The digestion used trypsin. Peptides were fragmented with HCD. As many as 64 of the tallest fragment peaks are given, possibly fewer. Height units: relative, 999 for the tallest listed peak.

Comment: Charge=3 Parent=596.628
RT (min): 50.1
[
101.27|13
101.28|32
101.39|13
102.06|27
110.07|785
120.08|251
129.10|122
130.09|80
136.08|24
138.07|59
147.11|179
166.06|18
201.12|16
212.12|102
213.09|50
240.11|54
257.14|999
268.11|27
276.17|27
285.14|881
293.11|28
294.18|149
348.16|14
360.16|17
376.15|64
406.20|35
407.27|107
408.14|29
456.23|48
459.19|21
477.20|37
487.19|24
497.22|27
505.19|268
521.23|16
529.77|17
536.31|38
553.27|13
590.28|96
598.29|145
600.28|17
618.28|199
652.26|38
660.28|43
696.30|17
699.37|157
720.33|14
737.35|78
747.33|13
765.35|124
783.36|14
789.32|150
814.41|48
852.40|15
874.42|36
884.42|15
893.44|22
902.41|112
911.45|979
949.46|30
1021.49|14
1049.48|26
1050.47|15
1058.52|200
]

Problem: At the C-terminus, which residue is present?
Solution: K (lysine).

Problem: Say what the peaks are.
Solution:
- 102.06: imm E
- 110.07: imm H
- 120.08: imm F
- 129.10: y1-H2O
- 130.09: y1-NH3
- 136.08: imm Y
- 147.11: y1
- 213.09: internal PD
- 257.14: internal HF-CO
- 276.17: b2
- 285.14: internal HF
- 293.11: internal YE
- 294.18: y2
- 360.16: internal FPD
- 376.15: internal PDY
- 406.20: internal YEL
- 407.27: y3
- 408.14: internal DYE
- 456.23: y7²⁺
- 497.22: internal DHFP
- 505.19: internal PDYE
- 521.23: internal DYEL
- 529.77: y8²⁺
- 536.31: y4
- 553.27: internal YELF
- 598.29: y9²⁺
- 618.28: internal PDYEL
- 699.37: y5
- 765.35: internal PDYELF
- 814.41: y6
- 893.44: y7-H2O
- 911.45: y7
- 1058.52: y8

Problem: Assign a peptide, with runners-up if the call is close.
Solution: KFAMDHFPDYELFK
Estimated probability: 90%
Competing matches: none in contention

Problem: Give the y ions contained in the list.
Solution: y1, y2, y3, y4, y5, y6, y7, y8 and y9.

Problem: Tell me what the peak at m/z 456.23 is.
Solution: The ion at m/z 456.23 is y7²⁺, corresponding to the last 7 residues (PDYELFK), charge 2+.

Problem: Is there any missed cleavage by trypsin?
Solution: 1 missed: after K1.

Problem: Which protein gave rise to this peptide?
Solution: Citrate synthase, peroxisomal (CIT2, P08679), residues 354 to 367.